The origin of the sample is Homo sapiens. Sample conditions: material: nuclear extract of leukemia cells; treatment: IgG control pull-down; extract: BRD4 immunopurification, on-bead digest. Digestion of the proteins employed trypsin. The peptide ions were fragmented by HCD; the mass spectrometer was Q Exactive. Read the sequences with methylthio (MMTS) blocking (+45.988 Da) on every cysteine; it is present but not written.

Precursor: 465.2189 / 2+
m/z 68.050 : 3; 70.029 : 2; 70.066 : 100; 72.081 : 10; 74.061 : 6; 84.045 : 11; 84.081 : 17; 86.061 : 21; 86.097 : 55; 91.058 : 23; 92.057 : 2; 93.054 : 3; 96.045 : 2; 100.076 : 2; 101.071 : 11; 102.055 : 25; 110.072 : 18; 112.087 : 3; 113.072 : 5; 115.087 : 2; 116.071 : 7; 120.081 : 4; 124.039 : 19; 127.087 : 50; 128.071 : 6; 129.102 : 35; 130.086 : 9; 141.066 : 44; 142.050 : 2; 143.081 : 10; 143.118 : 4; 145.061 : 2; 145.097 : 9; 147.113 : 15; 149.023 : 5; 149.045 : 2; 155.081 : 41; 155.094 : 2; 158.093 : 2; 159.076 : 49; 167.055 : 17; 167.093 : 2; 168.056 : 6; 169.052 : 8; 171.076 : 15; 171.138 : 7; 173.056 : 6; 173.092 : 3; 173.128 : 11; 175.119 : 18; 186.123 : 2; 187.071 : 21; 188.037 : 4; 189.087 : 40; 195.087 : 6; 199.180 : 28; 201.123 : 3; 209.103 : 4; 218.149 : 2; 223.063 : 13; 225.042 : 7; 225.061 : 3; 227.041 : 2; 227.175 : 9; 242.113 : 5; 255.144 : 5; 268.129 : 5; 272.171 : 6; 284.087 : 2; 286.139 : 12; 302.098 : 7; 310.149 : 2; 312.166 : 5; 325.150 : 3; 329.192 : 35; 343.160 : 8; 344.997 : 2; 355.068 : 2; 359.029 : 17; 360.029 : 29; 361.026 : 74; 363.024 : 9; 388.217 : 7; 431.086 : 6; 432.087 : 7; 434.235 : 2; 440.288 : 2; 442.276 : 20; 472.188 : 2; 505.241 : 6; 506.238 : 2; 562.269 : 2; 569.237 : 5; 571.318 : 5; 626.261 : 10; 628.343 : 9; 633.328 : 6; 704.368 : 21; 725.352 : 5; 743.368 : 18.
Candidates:
  GEDGEIGPR, probability 0.99
Theoretical neutral mass: 928.4250 Da
Mass error: -1.9 ppm
Matched intensity: 32%
Backbone bonds with an ion: 7 of 8
Taxon: Homo sapiens
Residues whose order the peaks leave open: G1-E2
Fragment annotation:
70.07 → Imm-P
84.05 → Imm-E-H2O
86.10 → Imm-L/I
102.06 → Imm-E
112.09 → Imm-R-NH3
158.09 → y1-NH3
159.08 → a2
175.12 → y1
187.07 → b2
255.14 → y2-NH3
272.17 → y2
284.09 → b3-H2O
302.10 → b3
312.17 → y3-NH3
329.19 → y3
442.28 → y4
571.32 → y5
628.34 → y6
725.35 → y7-H2O
743.37 → y7